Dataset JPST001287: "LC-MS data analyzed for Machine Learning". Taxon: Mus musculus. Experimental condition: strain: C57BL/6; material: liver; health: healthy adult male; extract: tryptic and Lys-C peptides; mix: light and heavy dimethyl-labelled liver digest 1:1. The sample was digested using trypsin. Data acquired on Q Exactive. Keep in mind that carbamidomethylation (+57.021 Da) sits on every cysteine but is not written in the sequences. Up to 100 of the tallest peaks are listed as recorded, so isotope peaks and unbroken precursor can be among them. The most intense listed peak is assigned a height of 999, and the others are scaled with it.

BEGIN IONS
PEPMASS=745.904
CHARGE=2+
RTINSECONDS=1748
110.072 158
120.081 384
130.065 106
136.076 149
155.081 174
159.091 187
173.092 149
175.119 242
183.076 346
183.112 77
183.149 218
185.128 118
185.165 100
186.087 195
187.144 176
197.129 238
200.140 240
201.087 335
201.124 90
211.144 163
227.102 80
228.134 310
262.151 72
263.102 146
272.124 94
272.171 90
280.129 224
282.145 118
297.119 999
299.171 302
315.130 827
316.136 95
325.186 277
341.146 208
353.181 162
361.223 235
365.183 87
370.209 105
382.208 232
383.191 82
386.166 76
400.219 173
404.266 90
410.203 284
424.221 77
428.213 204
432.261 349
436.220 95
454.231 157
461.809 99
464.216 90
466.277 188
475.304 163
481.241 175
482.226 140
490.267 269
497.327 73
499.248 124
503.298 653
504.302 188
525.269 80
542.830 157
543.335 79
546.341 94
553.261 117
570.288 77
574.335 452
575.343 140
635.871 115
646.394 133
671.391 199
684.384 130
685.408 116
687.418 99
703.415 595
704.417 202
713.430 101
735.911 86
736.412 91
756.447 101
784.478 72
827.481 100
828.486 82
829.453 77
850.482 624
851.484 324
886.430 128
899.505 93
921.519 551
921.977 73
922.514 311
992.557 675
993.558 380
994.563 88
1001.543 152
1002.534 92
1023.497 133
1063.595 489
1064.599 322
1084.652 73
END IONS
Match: EANLAAAFGK[+28.0313]PINF
Probability correct: 90%
From protein: Dihydrolipoyl dehydrogenase, mitochondrial (Dld, O08749) | Residues: 496-509 | Order taken from the database: E1-A2, P11-I12, N13-F14
Ions assigned: 120.081 (immonium F), 173.092 (a2), 183.076 (b2-18), 183.149 (PI-28 internal), 185.128 (LA internal), 186.087 (AN internal), 200.140 (NL-28 internal), 201.087 (b2), 211.144 (PI internal), 228.134 (NL internal), 263.102 (y2-17), 280.129 (y2), 297.119 (b3-18), 299.171 (ANL internal), 315.130 (b3), 316.136 (b3+i), 325.186 (PIN internal), 361.223 (FGK[+28.0313] internal), 370.209 (ANLA internal), 400.219 (a4), 410.203 (b4-18), 428.213 (b4), 432.261 (AFGK[+28.0313] internal), 481.241 (b5-18), 482.226 (b5-17), 490.267 (y4), 499.248 (b5), 553.261 (b6-17), 570.288 (b6), 646.394 (y5), 703.415 (y6), 704.417 (y6+i), 850.482 (y7), 851.484 (y7+i), 921.519 (y8), 992.557 (y9), 993.558 (y9+i), 994.563 (y9+2i), 1001.543 (b10), 1063.595 (y10), 1064.599 (y10+i)